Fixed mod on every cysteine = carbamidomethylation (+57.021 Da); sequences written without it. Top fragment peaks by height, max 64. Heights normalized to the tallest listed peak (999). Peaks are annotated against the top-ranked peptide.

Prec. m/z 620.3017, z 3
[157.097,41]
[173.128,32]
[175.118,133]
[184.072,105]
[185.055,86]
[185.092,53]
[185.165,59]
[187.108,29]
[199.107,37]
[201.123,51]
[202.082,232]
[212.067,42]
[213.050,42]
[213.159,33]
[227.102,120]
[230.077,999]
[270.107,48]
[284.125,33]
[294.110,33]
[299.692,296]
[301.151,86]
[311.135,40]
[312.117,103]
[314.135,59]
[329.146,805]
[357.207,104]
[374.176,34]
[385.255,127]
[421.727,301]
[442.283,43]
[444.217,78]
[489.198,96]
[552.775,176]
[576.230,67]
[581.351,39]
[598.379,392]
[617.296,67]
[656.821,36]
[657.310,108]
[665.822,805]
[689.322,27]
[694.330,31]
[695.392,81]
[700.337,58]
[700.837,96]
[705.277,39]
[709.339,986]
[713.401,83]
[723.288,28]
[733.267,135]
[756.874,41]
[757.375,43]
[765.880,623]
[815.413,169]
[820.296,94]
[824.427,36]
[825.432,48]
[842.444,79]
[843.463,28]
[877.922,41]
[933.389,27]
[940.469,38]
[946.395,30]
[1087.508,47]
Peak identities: 175.118: y(1), 385.255: y(3), 598.379: y(5), 299.692: y(5)²⁺, 713.401: y(6), 357.207: y(6)²⁺, 842.444: y(7), 421.727: y(7)²⁺, 552.775: y(9)²⁺, 617.296: y(10)²⁺, 665.822: y(11)²⁺, 709.339: y(12)²⁺, 765.880: y(13)²⁺, 815.413: y(14)²⁺, 230.077: b(2), 329.146: b(3), 581.351: y(5)-NH3, 1087.508: y(9)-NH3, 656.821: y(11)-H2O²⁺, 657.310: y(11)-NH3²⁺, 700.337: y(12)-H2O²⁺, 756.874: y(13)-H2O²⁺, 212.067: b(2)-H2O, 213.050: b(2)-NH3, 311.135: b(3)-H2O, 312.117: b(3)-NH3, 202.082: a(2), 301.151: a(3), 157.097: int(SP-CO), 173.128: int(IS-CO), 185.092: int(SP), 185.165: int(VI-CO), 199.107: int(PE-CO), 201.123: int(IS), 213.159: int(VI), 227.102: int(PE), 314.135: int(SPE), 489.198: int(PEFD), 733.267: int(PEFDEN[Deamidated]), 700.837: y(12)-H2O²⁺ iso1, 757.375: y(13)-H2O²⁺ iso1
Putative IDs:
* NDVISPEFDEN[Deamidated]GRPLR 0.99
Elemental formula: C79H123N23O29
Calculated monoisotopic mass: 1857.8857 Da
Mass error: -1.3 ppm
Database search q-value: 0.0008

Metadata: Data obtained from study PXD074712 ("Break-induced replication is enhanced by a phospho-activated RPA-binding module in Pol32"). Species listed for the study: Escherichia coli and Saccharomyces cerevisiae. Enzymatic digestion was performed using trypsin. Setup: Orbitrap Exploris 480, HCD.